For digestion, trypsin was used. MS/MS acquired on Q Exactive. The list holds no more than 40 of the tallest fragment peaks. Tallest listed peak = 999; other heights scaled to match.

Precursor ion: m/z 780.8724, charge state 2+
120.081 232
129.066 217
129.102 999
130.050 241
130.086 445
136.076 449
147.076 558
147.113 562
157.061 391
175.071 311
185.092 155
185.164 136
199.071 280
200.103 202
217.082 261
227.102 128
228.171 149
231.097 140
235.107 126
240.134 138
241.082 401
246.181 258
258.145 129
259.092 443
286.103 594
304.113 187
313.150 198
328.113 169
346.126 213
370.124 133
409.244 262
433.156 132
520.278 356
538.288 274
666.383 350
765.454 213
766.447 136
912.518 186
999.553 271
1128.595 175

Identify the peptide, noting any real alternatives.
1. SSEEESFVKEYVK | 0.99

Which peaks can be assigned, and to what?
120.081 -> immonium F; 129.102 -> y1-H2O; 130.086 -> y1-NH3; 136.076 -> immonium Y; 147.076 -> a2; 147.113 -> y1; 157.061 -> b2-H2O; 175.071 -> b2; 199.071 -> internal-SE-H2O; 217.082 -> internal-SE; 228.171 -> y2-H2O; 231.097 -> internal-EE-CO; 235.107 -> internal-SF; 240.134 -> internal-KE-H2O; 241.082 -> internal-EE-H2O; 246.181 -> y2; 258.145 -> internal-KE; 259.092 -> internal-EE; 286.103 -> b3-H2O; 304.113 -> b3; 328.113 -> internal-SEE-H2O; 346.126 -> internal-SEE; 409.244 -> y3; 433.156 -> b4; 520.278 -> y4-H2O; 538.288 -> y4; 666.383 -> y5; 765.454 -> y6; 912.518 -> y7; 999.553 -> y8; 1128.595 -> y9

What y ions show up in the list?
y1, y2, y3, y4, y5, y6, y7, y8 and y9.

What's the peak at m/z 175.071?
The identity of the m/z 175.071 peak is b2: the first 2 residues (SS), charge 1+.